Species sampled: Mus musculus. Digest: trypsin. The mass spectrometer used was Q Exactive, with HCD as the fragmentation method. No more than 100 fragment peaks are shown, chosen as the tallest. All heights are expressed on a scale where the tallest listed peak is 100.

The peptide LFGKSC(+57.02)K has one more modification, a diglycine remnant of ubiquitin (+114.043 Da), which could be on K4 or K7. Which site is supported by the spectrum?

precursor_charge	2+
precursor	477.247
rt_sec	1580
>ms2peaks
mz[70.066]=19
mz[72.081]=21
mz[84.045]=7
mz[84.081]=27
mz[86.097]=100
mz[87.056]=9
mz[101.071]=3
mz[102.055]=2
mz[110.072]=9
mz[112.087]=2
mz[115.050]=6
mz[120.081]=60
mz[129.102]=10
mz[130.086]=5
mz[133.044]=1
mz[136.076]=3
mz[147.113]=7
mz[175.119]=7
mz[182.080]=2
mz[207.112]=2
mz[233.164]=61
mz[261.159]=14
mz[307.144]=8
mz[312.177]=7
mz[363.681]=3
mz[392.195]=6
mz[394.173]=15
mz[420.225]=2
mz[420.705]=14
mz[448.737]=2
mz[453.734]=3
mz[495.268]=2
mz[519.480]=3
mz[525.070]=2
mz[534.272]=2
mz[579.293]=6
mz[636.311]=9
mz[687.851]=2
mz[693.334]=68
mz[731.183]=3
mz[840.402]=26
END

Evidence: y1+ at 147.113, y2+ at 307.144 and y3+ at 394.173. Fits K4. Does not fit K7. K4 carries the modification: LFGK(+114.04)SC(+57.02)K.

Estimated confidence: very high
What each peak is: 84.081: imm. K-NH3, 86.097: imm. L/I, 120.081: imm. F, 129.102: y1-H2O+, 130.086: y1-NH3+, 133.044: imm. C(cam), 147.113: y1+, 233.164: a2+, 261.159: b2+, 307.144: y2+, 394.173: y3+, 420.705: y6++, 636.311: y4+, 693.334: y5+, 840.402: y6+